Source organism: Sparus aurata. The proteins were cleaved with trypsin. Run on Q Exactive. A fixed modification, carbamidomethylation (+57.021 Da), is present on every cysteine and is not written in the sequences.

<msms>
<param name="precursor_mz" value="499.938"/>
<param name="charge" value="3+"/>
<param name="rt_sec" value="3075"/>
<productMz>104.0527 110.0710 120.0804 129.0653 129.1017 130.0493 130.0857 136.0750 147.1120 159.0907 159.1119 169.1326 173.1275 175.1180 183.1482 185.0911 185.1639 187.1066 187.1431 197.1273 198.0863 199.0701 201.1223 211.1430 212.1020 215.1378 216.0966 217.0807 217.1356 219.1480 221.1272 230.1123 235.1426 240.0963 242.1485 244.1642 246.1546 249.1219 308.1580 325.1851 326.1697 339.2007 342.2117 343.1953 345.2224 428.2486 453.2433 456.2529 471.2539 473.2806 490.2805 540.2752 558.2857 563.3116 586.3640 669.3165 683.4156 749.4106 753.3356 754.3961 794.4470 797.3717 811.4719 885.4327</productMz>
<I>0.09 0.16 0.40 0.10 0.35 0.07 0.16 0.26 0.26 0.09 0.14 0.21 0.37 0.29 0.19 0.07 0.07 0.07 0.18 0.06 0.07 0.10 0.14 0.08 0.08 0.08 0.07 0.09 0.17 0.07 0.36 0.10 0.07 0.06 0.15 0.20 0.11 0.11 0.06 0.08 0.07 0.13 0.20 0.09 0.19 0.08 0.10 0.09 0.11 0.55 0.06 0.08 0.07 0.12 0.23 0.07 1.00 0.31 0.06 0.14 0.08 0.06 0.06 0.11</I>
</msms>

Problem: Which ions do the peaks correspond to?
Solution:
175.12 → y1
246.15 → y2
345.22 → y3
473.28 → y4
586.36 → y5
683.42 → y6
342.21 → y6(2+)
811.47 → y7
230.11 → b2
343.20 → b3
471.25 → b4
558.29 → b5
456.25 → y4-NH3
794.45 → y7-NH3
212.10 → b2-H2O
325.19 → b3-H2O
326.17 → b3-NH3
453.24 → b4-H2O
540.28 → b5-H2O
669.32 → b6-H2O
797.37 → b7-H2O
339.20 → int. QPL

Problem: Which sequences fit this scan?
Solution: QTLQSEQPLQVAR
Confidence: high, 99%

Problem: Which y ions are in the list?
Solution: y1, y2, y3, y4, y5, y6 and y7.

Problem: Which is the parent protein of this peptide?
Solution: 26S proteasome regulatory subunit 7 (PSMC2, A0A671YF28), residues 112 to 124.

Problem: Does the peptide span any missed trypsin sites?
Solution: Zero missed sites.